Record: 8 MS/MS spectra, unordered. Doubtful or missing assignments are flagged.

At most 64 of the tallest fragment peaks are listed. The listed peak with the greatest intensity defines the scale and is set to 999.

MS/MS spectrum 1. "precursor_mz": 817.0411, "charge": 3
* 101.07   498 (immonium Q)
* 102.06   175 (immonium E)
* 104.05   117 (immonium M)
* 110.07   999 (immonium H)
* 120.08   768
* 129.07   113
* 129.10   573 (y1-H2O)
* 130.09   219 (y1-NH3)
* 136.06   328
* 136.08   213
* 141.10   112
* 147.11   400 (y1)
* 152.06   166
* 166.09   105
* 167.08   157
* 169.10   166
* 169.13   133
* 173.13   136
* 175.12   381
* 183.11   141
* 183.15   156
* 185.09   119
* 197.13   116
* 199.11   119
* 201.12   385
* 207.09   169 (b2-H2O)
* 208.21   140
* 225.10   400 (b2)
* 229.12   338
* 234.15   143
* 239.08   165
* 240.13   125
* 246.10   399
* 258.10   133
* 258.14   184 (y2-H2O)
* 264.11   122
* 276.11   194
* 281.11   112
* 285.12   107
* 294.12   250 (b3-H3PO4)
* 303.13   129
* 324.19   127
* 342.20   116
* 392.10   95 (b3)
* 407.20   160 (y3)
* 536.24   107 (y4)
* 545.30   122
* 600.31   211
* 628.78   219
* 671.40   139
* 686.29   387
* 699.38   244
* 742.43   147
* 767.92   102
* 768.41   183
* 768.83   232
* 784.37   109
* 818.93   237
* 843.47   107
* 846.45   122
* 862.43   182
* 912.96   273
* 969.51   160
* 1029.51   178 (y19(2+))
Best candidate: HSS[+79.9663]PPVRAPTSTEGTSLQEMEK
Confidence: 0.55
Close rivals: none

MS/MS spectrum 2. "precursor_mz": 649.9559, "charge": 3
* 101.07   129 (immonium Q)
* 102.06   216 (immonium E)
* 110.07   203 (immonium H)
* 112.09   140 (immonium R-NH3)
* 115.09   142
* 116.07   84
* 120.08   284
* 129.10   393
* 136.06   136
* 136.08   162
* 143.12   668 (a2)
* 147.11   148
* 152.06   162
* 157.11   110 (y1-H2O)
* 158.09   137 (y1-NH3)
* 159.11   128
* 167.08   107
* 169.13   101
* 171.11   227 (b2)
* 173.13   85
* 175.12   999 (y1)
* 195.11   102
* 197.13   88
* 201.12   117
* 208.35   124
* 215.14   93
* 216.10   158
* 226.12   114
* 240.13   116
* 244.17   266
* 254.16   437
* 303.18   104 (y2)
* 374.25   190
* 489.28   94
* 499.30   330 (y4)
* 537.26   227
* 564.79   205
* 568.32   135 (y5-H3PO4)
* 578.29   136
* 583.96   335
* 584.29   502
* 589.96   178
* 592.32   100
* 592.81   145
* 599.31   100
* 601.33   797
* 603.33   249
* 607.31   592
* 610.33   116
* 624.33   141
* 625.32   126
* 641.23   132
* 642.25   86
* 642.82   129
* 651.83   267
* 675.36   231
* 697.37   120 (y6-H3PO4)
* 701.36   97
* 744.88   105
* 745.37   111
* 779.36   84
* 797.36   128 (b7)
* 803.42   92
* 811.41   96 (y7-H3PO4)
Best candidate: GLESHWSIENES[+79.9663]PVQR
Confidence: 0.99
Close rivals: none
Calculated mass: 1946.8524 Da | Residues whose order the peaks leave open: G1-L2, E3-S7, I8-S12, P13-V14

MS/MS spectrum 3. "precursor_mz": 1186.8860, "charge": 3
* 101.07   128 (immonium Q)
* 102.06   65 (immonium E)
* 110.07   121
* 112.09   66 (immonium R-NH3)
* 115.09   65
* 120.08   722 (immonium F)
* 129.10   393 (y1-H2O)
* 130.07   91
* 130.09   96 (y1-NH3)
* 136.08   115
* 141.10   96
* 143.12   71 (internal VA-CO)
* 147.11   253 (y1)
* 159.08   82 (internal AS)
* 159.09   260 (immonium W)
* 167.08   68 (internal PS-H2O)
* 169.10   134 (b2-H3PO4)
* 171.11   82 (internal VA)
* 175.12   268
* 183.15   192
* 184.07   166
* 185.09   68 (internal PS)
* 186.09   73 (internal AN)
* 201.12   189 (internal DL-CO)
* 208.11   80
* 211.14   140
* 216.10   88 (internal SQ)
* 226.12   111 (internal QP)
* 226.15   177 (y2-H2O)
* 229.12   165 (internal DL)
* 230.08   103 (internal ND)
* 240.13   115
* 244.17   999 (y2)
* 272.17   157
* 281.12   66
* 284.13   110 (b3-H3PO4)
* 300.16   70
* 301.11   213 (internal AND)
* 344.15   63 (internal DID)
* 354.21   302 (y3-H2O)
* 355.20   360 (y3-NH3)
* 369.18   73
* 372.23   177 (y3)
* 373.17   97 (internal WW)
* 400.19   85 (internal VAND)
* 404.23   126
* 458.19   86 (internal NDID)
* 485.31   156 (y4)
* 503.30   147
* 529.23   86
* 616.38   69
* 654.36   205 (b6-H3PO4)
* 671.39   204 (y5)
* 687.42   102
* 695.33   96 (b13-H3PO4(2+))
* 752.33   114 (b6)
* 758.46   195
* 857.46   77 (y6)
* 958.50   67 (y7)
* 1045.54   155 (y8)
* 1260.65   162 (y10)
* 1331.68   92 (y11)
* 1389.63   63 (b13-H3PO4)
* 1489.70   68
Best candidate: S[+79.9663]VDLTRPSMESGFVANDIDLASQSTWWLQPK
Confidence: 0.80
Close rivals: SVDLT[+79.9663]RPSMESGFVANDIDLASQSTWWLQPK, probability 0.05
The doubt is over which residue is modified.

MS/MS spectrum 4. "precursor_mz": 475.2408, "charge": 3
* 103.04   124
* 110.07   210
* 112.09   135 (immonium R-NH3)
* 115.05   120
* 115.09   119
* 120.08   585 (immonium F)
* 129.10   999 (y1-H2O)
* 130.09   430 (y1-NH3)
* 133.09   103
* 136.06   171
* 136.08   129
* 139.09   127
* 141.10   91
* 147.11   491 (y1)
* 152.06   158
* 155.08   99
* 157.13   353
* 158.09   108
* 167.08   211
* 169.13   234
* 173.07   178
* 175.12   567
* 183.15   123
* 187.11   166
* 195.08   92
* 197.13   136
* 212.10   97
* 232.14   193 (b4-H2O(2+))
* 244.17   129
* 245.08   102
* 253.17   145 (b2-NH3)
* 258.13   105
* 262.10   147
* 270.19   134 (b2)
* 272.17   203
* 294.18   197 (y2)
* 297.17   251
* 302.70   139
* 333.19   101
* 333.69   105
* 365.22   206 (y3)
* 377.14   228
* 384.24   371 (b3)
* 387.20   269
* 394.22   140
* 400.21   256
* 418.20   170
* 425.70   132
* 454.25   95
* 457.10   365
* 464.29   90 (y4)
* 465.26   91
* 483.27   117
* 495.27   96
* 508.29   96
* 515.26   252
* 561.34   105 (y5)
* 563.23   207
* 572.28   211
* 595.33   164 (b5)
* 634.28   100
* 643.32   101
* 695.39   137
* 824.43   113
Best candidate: IRNPNTS[+79.9663]PVAFK
Confidence: 0.85
Close rivals: IRNPNT[+79.9663]SPVAFK, probability 0.15
The doubt is over which residue is modified.
Calculated mass: 1422.7021 Da | Residues whose order the peaks leave open: I1-R2, P4-N5, T6-S7

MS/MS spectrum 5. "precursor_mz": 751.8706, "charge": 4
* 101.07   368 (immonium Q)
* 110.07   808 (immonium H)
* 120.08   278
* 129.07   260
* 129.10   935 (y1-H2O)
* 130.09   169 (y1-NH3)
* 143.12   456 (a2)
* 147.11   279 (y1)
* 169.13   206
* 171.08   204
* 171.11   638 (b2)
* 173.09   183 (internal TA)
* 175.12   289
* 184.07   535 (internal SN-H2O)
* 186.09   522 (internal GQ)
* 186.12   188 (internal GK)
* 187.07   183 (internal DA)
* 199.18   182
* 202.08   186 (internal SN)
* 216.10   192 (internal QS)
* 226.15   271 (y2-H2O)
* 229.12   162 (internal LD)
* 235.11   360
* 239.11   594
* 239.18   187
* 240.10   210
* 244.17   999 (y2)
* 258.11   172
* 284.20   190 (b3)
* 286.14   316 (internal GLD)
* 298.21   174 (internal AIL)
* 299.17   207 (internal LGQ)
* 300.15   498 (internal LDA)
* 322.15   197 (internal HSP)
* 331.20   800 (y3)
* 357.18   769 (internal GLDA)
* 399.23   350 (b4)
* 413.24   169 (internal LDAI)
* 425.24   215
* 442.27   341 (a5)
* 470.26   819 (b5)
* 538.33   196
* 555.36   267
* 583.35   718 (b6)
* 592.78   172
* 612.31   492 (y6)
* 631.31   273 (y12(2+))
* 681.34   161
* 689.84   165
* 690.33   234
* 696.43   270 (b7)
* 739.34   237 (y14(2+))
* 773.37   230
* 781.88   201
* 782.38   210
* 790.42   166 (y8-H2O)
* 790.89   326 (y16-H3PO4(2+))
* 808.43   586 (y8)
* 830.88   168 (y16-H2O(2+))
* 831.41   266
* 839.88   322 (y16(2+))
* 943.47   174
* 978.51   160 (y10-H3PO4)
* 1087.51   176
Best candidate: LGLDAILGQSSTAVSNTDGKTS[+79.9663]PVGSHSPK
Confidence: 0.85
Close rivals: LGLDAILGQSSTAVSNTDGKT[+79.9663]SPVGSHSPK, probability 0.10
The doubt is over which residue is modified.
Calculated mass: 3003.4550 Da | Residues whose order the peaks leave open: L1-G2, G8-V14, S15-N16, T17-D18, G19-S22, P23-V24, G25-H27

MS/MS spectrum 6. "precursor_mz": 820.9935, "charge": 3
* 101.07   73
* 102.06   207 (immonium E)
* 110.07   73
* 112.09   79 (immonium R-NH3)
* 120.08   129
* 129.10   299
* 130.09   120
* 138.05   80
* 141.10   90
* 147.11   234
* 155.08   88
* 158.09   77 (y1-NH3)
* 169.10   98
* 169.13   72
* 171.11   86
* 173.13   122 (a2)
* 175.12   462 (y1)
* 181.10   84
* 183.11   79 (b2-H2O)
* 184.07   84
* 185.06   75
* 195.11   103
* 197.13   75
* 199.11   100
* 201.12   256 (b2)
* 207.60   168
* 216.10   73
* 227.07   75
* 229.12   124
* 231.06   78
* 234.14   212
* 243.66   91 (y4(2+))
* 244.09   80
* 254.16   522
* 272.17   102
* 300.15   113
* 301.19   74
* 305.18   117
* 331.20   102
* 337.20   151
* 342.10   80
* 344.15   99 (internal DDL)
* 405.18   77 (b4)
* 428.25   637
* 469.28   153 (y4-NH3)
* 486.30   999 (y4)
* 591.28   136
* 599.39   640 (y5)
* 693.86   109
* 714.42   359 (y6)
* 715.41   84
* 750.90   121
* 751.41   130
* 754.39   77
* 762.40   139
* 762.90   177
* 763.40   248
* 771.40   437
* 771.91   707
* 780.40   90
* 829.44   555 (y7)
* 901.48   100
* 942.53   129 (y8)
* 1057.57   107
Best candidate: VTGM[+15.9949]DS[+79.9663]EDDNEDDLDDLPTLR
Confidence: 0.85
Close rivals: none
Calculated mass: 2459.9523 Da | Residues whose order the peaks leave open: V1-T2, G3-M4, D5-D13, P18-L20

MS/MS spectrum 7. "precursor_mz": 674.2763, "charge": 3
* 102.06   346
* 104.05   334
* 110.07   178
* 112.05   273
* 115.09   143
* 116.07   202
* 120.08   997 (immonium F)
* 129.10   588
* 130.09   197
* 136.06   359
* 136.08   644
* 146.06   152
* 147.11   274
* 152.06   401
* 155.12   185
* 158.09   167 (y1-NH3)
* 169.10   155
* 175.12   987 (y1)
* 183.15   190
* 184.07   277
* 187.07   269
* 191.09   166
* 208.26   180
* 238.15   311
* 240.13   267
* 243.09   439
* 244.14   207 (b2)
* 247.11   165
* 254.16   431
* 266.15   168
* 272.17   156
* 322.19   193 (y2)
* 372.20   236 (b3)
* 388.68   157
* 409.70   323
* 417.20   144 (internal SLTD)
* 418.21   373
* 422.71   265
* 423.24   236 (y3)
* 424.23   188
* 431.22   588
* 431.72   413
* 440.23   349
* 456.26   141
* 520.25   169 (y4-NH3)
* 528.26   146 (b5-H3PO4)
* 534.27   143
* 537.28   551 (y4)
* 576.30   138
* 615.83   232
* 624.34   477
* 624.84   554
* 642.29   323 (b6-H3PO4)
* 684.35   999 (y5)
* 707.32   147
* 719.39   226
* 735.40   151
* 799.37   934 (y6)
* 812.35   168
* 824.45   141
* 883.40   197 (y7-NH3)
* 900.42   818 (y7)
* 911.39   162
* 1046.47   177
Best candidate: SRQS[+79.9663]SNT[+79.9663]SLTDFNTFR
Confidence: 0.30
Close rivals: SRQS[+79.9663]SNTS[+79.9663]LTDFNTFR, probability 0.25; SRQSS[+79.9663]NT[+79.9663]SLTDFNTFR, probability 0.20; SRQSS[+79.9663]NTS[+79.9663]LTDFNTFR, probability 0.20
The doubt is over which residue is modified.

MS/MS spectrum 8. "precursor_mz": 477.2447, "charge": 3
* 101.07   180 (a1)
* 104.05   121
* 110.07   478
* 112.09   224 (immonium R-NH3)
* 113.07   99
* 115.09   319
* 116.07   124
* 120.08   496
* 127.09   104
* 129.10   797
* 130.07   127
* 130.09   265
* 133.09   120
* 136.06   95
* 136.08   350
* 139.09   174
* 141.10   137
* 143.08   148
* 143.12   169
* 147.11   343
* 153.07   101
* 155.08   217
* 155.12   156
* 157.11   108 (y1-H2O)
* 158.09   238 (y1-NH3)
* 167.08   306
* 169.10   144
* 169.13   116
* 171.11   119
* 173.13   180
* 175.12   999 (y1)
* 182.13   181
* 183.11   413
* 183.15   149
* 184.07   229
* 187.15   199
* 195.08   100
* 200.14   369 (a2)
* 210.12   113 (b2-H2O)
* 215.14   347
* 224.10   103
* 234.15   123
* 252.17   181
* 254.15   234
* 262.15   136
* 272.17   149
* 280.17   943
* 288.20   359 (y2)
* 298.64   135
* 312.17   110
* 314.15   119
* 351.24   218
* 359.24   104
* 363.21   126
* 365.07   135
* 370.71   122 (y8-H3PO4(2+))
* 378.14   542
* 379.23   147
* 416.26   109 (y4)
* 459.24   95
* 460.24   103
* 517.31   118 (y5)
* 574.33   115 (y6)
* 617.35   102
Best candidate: QVPGPLS[+79.9663]PGTAGLR
Confidence: 0.90
Close rivals: none
Calculated mass: 1428.7126 Da | Residues whose order the peaks leave open: Q1-P8, A11-G12

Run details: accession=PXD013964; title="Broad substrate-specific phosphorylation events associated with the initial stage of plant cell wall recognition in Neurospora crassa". The sample derives from Neurospora crassa. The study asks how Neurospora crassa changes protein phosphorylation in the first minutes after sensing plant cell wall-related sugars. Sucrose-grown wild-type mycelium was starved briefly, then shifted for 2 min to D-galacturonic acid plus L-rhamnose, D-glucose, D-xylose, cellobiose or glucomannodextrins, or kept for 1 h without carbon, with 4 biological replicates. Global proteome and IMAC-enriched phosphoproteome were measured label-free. Enzyme used for proteolysis: trypsin. Acquisition instrument: Q Exactive.